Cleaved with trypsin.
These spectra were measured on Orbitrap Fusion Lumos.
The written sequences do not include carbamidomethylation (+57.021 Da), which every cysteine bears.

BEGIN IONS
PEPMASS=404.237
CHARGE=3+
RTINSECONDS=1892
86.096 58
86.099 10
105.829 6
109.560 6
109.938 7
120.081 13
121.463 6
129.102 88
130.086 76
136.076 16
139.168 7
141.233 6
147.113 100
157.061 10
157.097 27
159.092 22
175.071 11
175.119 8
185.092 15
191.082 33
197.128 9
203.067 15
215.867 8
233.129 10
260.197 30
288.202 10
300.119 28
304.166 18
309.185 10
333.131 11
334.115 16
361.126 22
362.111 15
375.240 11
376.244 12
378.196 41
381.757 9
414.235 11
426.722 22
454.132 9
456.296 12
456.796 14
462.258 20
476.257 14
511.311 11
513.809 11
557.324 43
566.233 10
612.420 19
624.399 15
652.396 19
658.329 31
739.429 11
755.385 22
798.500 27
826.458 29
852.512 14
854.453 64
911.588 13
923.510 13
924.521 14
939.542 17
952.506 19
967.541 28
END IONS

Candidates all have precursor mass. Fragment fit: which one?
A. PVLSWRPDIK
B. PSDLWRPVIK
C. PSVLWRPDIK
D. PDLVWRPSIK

The answer is B, PSDLWRPVIK. Per candidate, the matched b and y ions number 6 for A, 14 for B, 7 for C and 4 for D.

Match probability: 99%
Ions assigned: y1 147.113; y2 260.197; y5 612.420; y6 798.500; y7 911.588; y7++ 456.296; y8++ 513.809; y9++ 557.324; b2 185.092; b3 300.119; b6 755.385; b6++ 378.196; b7++ 426.722; b8++ 476.257; y1-H2O 129.102; y1-NH3 130.086; a2 157.097; int. SD-CO 175.071; int. PV 197.128; int. SD 203.067; immonium L/I 86.096; immonium W 159.092; y7++ isotope 456.796